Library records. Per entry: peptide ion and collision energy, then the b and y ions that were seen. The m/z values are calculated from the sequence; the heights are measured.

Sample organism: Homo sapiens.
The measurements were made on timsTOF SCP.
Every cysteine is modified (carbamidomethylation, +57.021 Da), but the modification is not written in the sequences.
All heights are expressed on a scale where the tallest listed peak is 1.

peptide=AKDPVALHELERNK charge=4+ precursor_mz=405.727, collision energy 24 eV
315.166:0.359 (b3)
463.246:1.000 (y7^2)
511.287:0.526 (b5)
519.788:0.410 (y8^2)
555.307:0.590 (y9^2)
582.325:0.519 (b6)
604.841:0.750 (y10^2)
659.383:0.545 (y5)
788.426:0.468 (y6)
925.485:0.250 (y7)

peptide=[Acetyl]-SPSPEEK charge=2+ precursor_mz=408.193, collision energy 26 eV
227.103:0.240 (b2)
276.155:0.438 (y2)
314.135:0.343 (b3)
405.198:0.459 (y3)
411.187:0.252 (b4)
502.251:1.000 (y4)
540.230:0.240 (b5)

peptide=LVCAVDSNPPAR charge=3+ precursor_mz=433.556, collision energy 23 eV
277.656:0.558 (y5^2)
428.220:0.716 (y8^2)
554.305:1.000 (y5)
593.288:0.403 (y11^2)
745.355:0.248 (b7)

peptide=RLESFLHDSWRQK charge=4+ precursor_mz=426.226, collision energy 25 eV
270.192:0.455 (b2)
352.696:0.520 (y5^2)
399.235:0.779 (b3)
410.209:0.346 (y6^2)
431.272:0.619 (y3)
442.243:0.589 (b7^2)
478.738:0.606 (y7^2)
486.267:0.472 (b4)
499.756:0.286 (b8^2)
535.281:0.688 (y8^2)
608.815:0.485 (y9^2)
617.352:0.264 (y4)
633.336:1.000 (b5)
652.331:0.571 (y10^2)
704.384:0.420 (y5)
716.852:0.381 (y11^2)
746.420:0.333 (b6)
819.411:0.242 (y6)
956.470:0.528 (y7)
998.505:0.303 (b8)
1085.537:0.455 (b9)

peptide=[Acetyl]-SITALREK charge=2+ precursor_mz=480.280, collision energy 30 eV
243.134:0.760 (b2)
415.219:0.850 (b4)
432.257:0.520 (y3)
528.303:0.280 (b5)
545.341:0.960 (y4)
616.378:0.830 (y5)
684.404:0.690 (b6)
717.425:1.000 (y6)
813.446:0.800 (b7)
830.509:0.660 (y7)

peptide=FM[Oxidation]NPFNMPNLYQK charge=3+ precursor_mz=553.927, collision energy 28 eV
381.711:1.000 (y6^2)
409.154:0.903 (b3)
438.235:0.979 (y3)
506.207:0.731 (b4)
653.275:0.709 (b5)
762.414:0.753 (y6)
767.318:0.893 (b6)

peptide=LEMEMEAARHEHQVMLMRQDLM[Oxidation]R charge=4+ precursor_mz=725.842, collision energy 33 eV
243.134:0.558 (b2)
435.238:0.942 (y3)
503.217:0.885 (b4)
634.258:0.683 (b5)
664.292:1.000 (b11^2)
678.324:0.461 (y5)
763.300:0.539 (b6)
905.374:0.942 (b8)

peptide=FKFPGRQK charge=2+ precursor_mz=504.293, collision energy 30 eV
275.171:0.140 (y2)
276.171:0.206 (b2)
423.239:0.196 (b3)
431.272:0.133 (y3)
488.294:0.210 (y4)
585.347:1.000 (y5)
732.415:0.446 (y6)
733.414:0.352 (b6)
860.510:0.106 (y7)
861.473:0.019 (b7)